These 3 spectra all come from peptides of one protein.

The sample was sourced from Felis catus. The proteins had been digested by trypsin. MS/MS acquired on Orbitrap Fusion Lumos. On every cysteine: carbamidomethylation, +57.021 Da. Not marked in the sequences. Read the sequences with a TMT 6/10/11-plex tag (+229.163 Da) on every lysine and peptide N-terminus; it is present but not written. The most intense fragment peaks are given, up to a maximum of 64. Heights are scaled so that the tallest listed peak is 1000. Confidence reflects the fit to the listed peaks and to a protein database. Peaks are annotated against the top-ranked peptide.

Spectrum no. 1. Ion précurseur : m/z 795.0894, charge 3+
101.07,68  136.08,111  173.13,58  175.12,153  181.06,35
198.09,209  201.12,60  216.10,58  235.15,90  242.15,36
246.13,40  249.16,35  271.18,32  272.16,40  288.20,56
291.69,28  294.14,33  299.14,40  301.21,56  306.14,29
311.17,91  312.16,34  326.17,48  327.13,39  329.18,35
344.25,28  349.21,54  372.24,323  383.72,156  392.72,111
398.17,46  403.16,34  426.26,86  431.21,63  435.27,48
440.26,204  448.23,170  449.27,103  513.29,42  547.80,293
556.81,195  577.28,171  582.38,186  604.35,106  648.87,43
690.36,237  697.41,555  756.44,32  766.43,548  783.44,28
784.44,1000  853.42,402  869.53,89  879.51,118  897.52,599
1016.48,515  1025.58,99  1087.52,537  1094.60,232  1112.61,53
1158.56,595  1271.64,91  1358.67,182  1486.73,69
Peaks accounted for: {"101.07": "imm. Q", "136.08": "imm. Y", "173.13": "internal SI-CO", "175.12": "y1", "198.09": "internal QS-H2O", "201.12": "internal SI", "216.10": "internal QS", "242.15": "internal IQ", "271.18": "y2-NH3", "272.16": "internal SLA", "288.20": "y2", "299.14": "internal YY-CO", "301.21": "b1", "306.14": "internal AAY", "311.17": "internal SIQ-H2O", "326.17": "internal PLD", "327.13": "internal YY", "329.18": "internal SIQ", "344.25": "a2", "372.24": "b2", "398.17": "internal AYY", "403.16": "internal IEC", "431.21": "y3-NH3", "448.23": "y3", "577.28": "y4", "582.38": "b4", "690.36": "y5", "697.41": "b5", "756.44": "a6", "766.43": "b6-H2O", "784.44": "b6", "853.42": "y6", "869.53": "a7", "879.51": "b7-H2O", "897.52": "b7", "1016.48": "y7", "1025.58": "b8", "1087.52": "y8", "1094.60": "b9-H2O", "1112.61": "b9", "1158.56": "y9", "1271.64": "y10", "1358.67": "y11", "1486.73": "y12"}
Leading candidate: AAPLDSIQSLAAYYIECIR
Conf.: 99%

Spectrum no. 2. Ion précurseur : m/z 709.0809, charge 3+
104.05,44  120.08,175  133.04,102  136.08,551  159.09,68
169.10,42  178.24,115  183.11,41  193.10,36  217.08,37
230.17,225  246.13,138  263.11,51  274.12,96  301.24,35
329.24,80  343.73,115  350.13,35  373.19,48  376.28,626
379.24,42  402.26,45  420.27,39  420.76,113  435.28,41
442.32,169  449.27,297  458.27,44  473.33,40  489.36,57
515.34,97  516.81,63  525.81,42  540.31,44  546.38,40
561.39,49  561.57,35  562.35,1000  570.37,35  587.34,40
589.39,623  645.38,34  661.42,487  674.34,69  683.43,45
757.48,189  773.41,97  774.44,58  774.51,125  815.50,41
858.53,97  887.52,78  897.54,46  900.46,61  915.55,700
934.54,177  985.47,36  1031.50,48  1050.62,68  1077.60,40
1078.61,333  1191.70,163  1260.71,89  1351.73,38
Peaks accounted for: {"120.08": "imm. F", "133.04": "imm. C(cam)", "136.08": "imm. Y", "159.09": "imm. W", "169.10": "internal PA", "230.17": "whole tag", "246.13": "internal LC-CO", "274.12": "internal LC", "301.24": "a1", "329.24": "b1", "373.19": "internal CLV", "376.28": "y1", "379.24": "y4-NH3++", "442.32": "b2", "561.39": "a3", "562.35": "y2", "589.39": "b3", "661.42": "y3", "757.48": "b5", "774.51": "y4", "858.53": "b6", "897.54": "b7-H2O", "915.55": "b7", "934.54": "y5", "1050.62": "a8", "1078.61": "b8", "1191.70": "b9", "1351.73": "b10"}
Leading candidate: VLFPATGYLCLVWK
Conf.: 99%

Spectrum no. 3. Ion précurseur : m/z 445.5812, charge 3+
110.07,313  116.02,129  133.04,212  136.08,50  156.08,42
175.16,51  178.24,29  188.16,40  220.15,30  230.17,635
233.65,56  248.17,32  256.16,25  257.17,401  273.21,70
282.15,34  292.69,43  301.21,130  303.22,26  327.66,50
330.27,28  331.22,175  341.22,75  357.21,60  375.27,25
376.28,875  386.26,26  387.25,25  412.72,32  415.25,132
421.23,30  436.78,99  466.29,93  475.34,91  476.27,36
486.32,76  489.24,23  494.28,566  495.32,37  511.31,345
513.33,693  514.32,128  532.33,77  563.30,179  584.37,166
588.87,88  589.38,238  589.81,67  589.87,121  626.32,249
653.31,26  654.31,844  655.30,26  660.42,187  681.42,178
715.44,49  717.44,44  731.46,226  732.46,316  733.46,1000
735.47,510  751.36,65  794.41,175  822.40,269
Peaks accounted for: {"110.07": "imm. H", "133.04": "imm. C(cam)", "136.08": "imm. Y", "230.17": "whole tag", "257.17": "y2++", "292.69": "y3++", "303.22": "a1", "331.22": "b1", "341.22": "y4++", "376.28": "y1", "412.72": "y5-NH3++", "421.23": "y5++", "466.29": "a2", "476.27": "b2-H2O", "494.28": "b2", "495.32": "y2-H2O", "513.33": "y2", "584.37": "y3", "626.32": "a3", "654.31": "b3", "681.42": "y4", "751.36": "b4", "794.41": "a5", "822.40": "b5"}
Leading candidate: TYCPAHK
Conf.: 99%

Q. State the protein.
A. Fatty acid synthase (FASN, A0ABI7YDG3).